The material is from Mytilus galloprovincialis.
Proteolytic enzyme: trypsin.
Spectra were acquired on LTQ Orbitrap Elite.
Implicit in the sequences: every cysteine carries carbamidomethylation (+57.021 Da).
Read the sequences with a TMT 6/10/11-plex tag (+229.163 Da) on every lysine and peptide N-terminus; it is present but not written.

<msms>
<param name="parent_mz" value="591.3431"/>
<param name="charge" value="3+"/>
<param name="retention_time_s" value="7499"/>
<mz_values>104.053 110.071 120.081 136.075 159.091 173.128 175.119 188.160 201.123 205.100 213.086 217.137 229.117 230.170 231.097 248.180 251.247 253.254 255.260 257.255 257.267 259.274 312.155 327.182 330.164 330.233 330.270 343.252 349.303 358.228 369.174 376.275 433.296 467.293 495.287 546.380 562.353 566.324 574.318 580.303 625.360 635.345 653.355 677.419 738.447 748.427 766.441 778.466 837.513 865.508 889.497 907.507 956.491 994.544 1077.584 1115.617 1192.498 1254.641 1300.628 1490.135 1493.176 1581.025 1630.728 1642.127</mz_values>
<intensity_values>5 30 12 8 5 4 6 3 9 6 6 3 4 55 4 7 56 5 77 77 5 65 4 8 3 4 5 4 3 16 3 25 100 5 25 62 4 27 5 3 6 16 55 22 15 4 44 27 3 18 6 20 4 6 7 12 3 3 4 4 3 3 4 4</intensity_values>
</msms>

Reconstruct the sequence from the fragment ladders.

A precursor at m/z 591.3431 with charge 3+ means a neutral mass of 1771.007 Da.

y series from the C-terminal end, starting value H2O + H+ (19.018):
y1 376.275: +357.257 = K(+229.16)
y2 433.296: +57.021 = G
y3 546.380: +113.084 = L/I
y4 677.419: +131.039 = M
y5 778.466: +101.047 = T
y6 907.507: +129.041 = E
Gap between the last y ion and the whole peptide (MH+): 864.51 = a stretch of undetermined residues

We read the b series from the N-terminus, starting from a proton (1.007):
b1 358.228: +357.221 = Q with the terminal +229.16
b2 495.287: +137.059 = H
b3 566.324: +71.037 = A
b4 653.355: +87.031 = S
b5 766.441: +113.086 = L/I
b6 865.508: +99.067 = V
b7 994.544: +129.036 = E

QHASLVETMLGK is the matched peptide, and its calculated mass is 1771.007 Da. The masses do not tell L from I, so that choice is not read from the ladders.

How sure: very strong
Assignments:
ion	m/z
M immonium	104.05
H immonium	110.07
int. SL-CO	173.13
int. SL	201.12
int. ET-H2O	213.09
int. VE	229.12
cleaved tag	230.17
int. ET	231.10
int. VET-H2O	312.16
b_4++	327.18
int. VET	330.16
a_1	330.23
b_1	358.23
y_1	376.28
y_2	433.30
a_2	467.29
b_2	495.29
y_3	546.38
b_3	566.32
a_4	625.36
b_4-H2O	635.35
b_4	653.36
y_4	677.42
a_5	738.45
b_5-H2O	748.43
b_5	766.44
y_5	778.47
a_6	837.51
b_6	865.51
y_6-H2O	889.50
y_6	907.51
b_7	994.54
b_8-H2O	1077.58